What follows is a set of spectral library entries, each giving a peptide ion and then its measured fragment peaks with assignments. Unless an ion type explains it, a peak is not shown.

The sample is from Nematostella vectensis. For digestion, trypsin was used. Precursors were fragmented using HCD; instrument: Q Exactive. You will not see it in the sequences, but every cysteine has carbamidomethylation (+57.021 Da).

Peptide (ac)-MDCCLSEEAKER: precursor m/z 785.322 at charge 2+
mass=848.412; intensity=100; id=y7
mass=961.502; intensity=53; id=y8
mass=1121.535; intensity=49; id=y9
mass=175.120; intensity=48; id=y1
mass=133.043; intensity=40; id=immonium C(cam)
mass=698.797; intensity=35; id=y11++
mass=174.059; intensity=31; id=b1
mass=761.379; intensity=30; id=y6
mass=503.295; intensity=30; id=y4
mass=632.344; intensity=24; id=y5
Match confidence: good

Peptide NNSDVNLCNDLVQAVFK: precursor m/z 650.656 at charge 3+
mass=691.416; intensity=100; id=y6
mass=1016.547; intensity=90; id=y9-NH3
mass=186.124; intensity=76; id=VN-CO internal
mass=143.118; intensity=72; id=AV-CO internal
mass=294.182; intensity=71; id=y2
mass=592.348; intensity=64; id=y5
mass=171.114; intensity=61; id=AV internal
mass=229.095; intensity=51; id=b2
mass=147.113; intensity=50; id=y1
mass=1033.571; intensity=47; id=y9
mass=644.265; intensity=44; id=b6
mass=464.289; intensity=41; id=y4
mass=804.500; intensity=41; id=y7
mass=299.172; intensity=35; id=VQA internal
mass=390.109; intensity=31; id=CND internal
mass=212.067; intensity=31; id=b2-NH3
mass=228.135; intensity=31; id=NL internal
mass=431.153; intensity=30; id=b4
mass=757.349; intensity=29; id=b7
mass=575.322; intensity=28; id=y5-NH3
mass=530.221; intensity=28; id=b5
mass=393.251; intensity=27; id=y3
mass=919.529; intensity=24; id=y8
mass=230.078; intensity=24; id=ND internal
mass=214.120; intensity=23; id=VN internal
mass=627.237; intensity=20; id=b6-NH3
Match confidence: firm

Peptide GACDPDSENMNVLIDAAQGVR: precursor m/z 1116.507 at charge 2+
mass=942.541; intensity=100; id=y9
mass=716.372; intensity=95; id=y7
mass=829.452; intensity=56; id=y8
mass=601.343; intensity=49; id=y6
mass=1155.654; intensity=44; id=y11
mass=914.948; intensity=39; id=y17++
mass=1400.736; intensity=39; id=y13
mass=175.120; intensity=34; id=y1
mass=276.066; intensity=33; id=CD internal
mass=1041.610; intensity=31; id=y10
mass=331.210; intensity=30; id=y3
mass=530.307; intensity=30; id=y5
mass=459.270; intensity=23; id=y4
mass=1828.896; intensity=21; id=y17
mass=404.125; intensity=21; id=b4
mass=1286.693; intensity=20; id=y12
mass=832.279; intensity=17; id=b8
mass=1529.776; intensity=17; id=y14
mass=289.098; intensity=16; id=b3
mass=1290.479; intensity=14; id=b12
mass=229.119; intensity=13; id=ID internal
mass=1616.801; intensity=11; id=y15
Match confidence: good

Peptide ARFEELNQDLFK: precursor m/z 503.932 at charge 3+
mass=633.304; intensity=100; id=b5
mass=120.081; intensity=85; id=immonium F
mass=764.398; intensity=34; id=y6
mass=129.103; intensity=30; id=y1-H2O
mass=276.170; intensity=29; id=y2-H2O
mass=147.113; intensity=28; id=y1
mass=294.182; intensity=27; id=y2
mass=747.377; intensity=23; id=y6-NH3
mass=130.087; intensity=20; id=y1-NH3
mass=211.119; intensity=20; id=b2-NH3
mass=605.309; intensity=19; id=a5
mass=746.384; intensity=17; id=b6
mass=407.267; intensity=17; id=y3
mass=522.294; intensity=15; id=y4
mass=650.355; intensity=14; id=y5
Match confidence: firm